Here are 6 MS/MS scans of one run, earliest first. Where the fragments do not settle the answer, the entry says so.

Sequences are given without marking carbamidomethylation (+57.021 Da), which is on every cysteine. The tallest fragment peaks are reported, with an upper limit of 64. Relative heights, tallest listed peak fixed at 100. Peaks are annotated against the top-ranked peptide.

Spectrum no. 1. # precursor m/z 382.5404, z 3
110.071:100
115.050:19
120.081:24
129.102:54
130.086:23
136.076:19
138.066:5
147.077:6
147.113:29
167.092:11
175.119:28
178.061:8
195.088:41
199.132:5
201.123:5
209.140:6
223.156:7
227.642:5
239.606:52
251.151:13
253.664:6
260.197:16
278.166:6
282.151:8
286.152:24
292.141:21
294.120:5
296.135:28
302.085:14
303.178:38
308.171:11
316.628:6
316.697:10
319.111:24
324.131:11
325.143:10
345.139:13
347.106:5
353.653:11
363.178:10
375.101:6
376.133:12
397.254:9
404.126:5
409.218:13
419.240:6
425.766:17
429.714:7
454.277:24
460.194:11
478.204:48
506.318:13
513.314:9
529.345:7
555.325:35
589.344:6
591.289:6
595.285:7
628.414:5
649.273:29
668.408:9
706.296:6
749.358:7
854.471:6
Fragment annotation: 147.11 (y(1)), 260.20 (y(2)), 397.25 (y(3)), 199.13 (y(3)++), 454.28 (y(4)), 227.64 (y(4)++), 555.33 (y(5)), 278.17 (y(5)++), 668.41 (y(6)), 854.47 (y(8)), 292.14 (b(3)), 363.18 (b(4)), 478.20 (b(5)), 239.61 (b(5)++), 591.29 (b(6)), 749.36 (b(8)), 129.10 (y(1)-H2O), 130.09 (y(1)-NH3), 460.19 (b(5)-H2O), 167.09 (GH-CO internal), 195.09 (GH internal), 223.16 (HL-CO internal), 251.15 (HL internal), 296.14 (TGH internal), 308.17 (GHL internal), 324.13 (HAD internal), 409.22 (LTGH internal), 110.07 (imm(H))
Proposed sequence: PGHADLTGHLK - 99%
Order not shown by the fragments: P1-H3

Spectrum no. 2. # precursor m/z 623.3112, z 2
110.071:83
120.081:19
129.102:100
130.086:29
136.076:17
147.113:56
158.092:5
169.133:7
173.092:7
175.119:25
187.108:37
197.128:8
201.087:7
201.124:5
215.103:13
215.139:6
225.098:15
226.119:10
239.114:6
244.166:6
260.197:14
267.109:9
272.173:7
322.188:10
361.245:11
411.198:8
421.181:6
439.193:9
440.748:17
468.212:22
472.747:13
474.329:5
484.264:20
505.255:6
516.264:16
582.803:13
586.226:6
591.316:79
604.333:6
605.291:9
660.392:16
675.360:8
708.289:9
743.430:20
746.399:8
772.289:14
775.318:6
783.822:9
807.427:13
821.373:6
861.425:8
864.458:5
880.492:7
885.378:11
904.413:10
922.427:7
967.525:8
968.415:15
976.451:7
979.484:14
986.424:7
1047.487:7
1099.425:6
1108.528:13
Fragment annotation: 147.11 (y(1)), 260.20 (y(2)), 361.25 (y(3)), 474.33 (y(4)), 660.39 (y(6)), 807.43 (y(7)), 472.75 (y(8)++), 516.26 (y(9)++), 215.10 (b(2)), 439.19 (b(4)), 586.23 (b(5)), 772.29 (b(7)), 885.38 (b(8)), 986.42 (b(9)), 129.10 (y(1)-H2O), 130.09 (y(1)-NH3), 322.19 (y(6)-NH3++), 743.43 (y(7)-CH4SO), 880.49 (y(8)-CH4SO), 440.75 (y(8)-CH4SO++), 967.53 (y(9)-CH4SO), 484.26 (y(9)-CH4SO++), 421.18 (b(4)-H2O), 821.37 (b(8)-CH4SO), 922.43 (b(9)-CH4SO), 968.42 (b(9)-H2O), 187.11 (a(2)), 411.20 (a(4)), 591.32 (precursor-CH4SO++), 110.07 (imm(H))
Proposed sequence: DVSHM[+15.9949]GEITIK - 99%
Order not shown by the fragments: D1-V2, G6-E7

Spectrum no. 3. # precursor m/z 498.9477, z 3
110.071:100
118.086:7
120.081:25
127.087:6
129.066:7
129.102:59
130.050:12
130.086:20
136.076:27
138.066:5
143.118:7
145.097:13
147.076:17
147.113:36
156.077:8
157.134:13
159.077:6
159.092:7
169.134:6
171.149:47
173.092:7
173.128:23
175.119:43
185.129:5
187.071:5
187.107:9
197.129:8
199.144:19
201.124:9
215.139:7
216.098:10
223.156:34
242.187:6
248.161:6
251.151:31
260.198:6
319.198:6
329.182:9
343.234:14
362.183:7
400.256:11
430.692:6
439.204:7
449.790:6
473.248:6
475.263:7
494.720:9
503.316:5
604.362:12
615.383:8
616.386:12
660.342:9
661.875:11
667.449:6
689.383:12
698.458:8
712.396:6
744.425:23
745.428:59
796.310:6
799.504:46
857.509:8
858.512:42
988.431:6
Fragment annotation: 147.11 (y(1)), 260.20 (y(2)), 604.36 (y(11)++), 661.88 (y(12)++), 712.40 (y(13)++), 173.09 (b(2)), 129.10 (y(1)-H2O), 130.09 (y(1)-NH3), 242.19 (y(2)-H2O), 145.10 (a(2))
Proposed sequence: ATDVRPAPAELNLK - 85%
Order not shown by the fragments: V4-N12

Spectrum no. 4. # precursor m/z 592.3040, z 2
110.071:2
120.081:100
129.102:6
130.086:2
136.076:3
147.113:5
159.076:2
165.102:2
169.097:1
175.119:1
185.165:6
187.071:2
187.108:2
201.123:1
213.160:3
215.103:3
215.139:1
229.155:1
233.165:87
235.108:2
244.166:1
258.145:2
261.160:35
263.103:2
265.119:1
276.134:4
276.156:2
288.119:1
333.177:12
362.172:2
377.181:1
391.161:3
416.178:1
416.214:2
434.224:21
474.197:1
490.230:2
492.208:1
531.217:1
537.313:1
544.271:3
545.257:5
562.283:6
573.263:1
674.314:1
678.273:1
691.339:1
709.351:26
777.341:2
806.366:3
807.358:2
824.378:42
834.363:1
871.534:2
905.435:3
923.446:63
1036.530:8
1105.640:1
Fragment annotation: 147.11 (y(1)), 276.16 (y(2)), 333.18 (y(3)), 434.22 (y(4)), 562.28 (y(5)), 709.35 (y(6)), 824.38 (y(7)), 923.45 (y(8)), 1036.53 (y(9)), 261.16 (b(2)), 129.10 (y(1)-H2O), 130.09 (y(1)-NH3), 258.15 (y(2)-H2O), 416.21 (y(4)-H2O), 544.27 (y(5)-H2O), 545.26 (y(5)-NH3), 691.34 (y(6)-H2O), 806.37 (y(7)-H2O), 807.36 (y(7)-NH3), 905.44 (y(8)-H2O), 233.17 (a(2)), 159.08 (TG internal), 185.17 (LV-CO internal), 187.07 (GE internal), 187.11 (VD-CO internal), 213.16 (LV internal), 215.10 (VD internal), 235.11 (DF-CO internal), 263.10 (DF internal), 276.13 (FQ internal), 288.12 (TGE internal), 362.17 (VDF internal), 377.18 (FQT internal), 391.16 (DFQ internal), 416.18 (QTGE internal), 490.23 (VDFQ internal), 492.21 (DFQT internal), 120.08 (imm(F))
Proposed sequence: FLVDFQTGEK - 99%
Order not shown by the fragments: none

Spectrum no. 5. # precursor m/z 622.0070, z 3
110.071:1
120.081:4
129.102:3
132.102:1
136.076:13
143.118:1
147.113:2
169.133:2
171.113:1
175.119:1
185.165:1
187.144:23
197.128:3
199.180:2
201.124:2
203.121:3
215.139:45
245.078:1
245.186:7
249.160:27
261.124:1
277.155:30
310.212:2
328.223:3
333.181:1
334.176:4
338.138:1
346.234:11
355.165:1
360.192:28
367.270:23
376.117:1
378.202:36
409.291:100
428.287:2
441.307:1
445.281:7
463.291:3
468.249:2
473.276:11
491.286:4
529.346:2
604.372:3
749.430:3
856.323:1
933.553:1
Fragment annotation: 147.11 (y(1)), 428.29 (y(4)), 749.43 (y(7)), 933.55 (y(9)), 129.10 (y(1)-H2O), 201.12 (y(2)-NH3), 203.12 (a(2)), 110.07 (imm(H))
Proposed sequence: MVDEMVLIALPSHPLAK - 65%

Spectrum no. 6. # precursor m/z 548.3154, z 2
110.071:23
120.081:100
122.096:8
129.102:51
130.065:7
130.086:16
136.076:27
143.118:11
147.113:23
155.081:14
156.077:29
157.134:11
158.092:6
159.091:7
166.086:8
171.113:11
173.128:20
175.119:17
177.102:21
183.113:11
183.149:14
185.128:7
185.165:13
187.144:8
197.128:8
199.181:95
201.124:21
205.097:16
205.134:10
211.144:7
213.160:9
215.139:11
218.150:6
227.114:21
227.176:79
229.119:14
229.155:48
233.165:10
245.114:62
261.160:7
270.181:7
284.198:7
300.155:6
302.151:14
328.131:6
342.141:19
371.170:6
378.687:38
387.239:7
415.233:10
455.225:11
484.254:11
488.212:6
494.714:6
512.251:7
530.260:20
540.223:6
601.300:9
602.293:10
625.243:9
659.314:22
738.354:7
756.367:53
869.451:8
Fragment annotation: 156.08 (y(1)), 227.11 (y(2)), 342.14 (y(3)), 455.23 (y(4)), 602.29 (y(5)), 659.31 (y(6)), 756.37 (y(7)), 378.69 (y(7)++), 869.45 (y(8)), 227.18 (b(2)), 738.35 (y(7)-H2O), 199.18 (a(2)), 155.08 (PG internal), 177.10 (GF-CO internal), 183.15 (LP-CO internal), 201.12 (ID-CO internal), 205.10 (GF internal), 211.14 (LP internal), 229.12 (ID internal), 233.17 (FI-CO internal), 261.16 (FI internal), 300.16 (IDA internal), 302.15 (PGF internal), 415.23 (LPGF internal), 530.26 (PGFID internal), 601.30 (PGFIDA internal), 110.07 (imm(H)), 120.08 (imm(F))
Proposed sequence: LILPGFIDAH - 99%
Order not shown by the fragments: none

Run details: Proteins were cut into peptides with trypsin. How were the spectra acquired? On Orbitrap Exploris 480, using HCD.